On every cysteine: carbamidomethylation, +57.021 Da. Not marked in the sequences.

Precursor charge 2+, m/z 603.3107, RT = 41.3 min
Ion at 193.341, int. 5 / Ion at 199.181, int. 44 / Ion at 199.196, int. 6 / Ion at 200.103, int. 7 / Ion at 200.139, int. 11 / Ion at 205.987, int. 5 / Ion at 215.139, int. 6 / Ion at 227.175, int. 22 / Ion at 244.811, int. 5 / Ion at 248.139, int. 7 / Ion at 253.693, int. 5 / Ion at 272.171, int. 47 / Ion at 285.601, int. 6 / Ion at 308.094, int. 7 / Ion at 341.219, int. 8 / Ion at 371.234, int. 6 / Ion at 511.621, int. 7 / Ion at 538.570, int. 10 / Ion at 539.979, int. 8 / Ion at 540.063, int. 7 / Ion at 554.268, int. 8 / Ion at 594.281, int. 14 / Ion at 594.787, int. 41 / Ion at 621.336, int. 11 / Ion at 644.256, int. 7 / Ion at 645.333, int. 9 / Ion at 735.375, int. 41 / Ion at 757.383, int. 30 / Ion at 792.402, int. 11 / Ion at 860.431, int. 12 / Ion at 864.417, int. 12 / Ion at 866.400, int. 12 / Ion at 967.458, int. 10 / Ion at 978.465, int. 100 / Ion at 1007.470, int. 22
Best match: LLNENSYVPR isolated at M+1, 85%
Molecular formula: C53H85N15O17
Bonds covered: 6 of 9
Source protein: Transferrin receptor protein 1 (TFRC, P02786)
Location: 146-155
Organism: Homo sapiens
Measured neutral mass: 1204.607 Da (M+1 peak)
Stretches of unproven order: S6-Y7, P9-R10
Peak annotations: y8 at 978.465 | y2 at 272.171 | a2 at 199.181 | y6 at 735.375 | b2 at 227.175 | y7 at 864.417 | y5 at 621.336 | b3 at 341.219 | y3 at 371.234

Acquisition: Sampled organism(s): Homo sapiens. Experimental condition: material: exosomes (extracellular vesicles) from AML blasts; clinical group: acute myeloid leukemia; method: LC-MS/MS, Q Exactive. Proteins were cut into peptides with trypsin. The peptide ions were fragmented by HCD.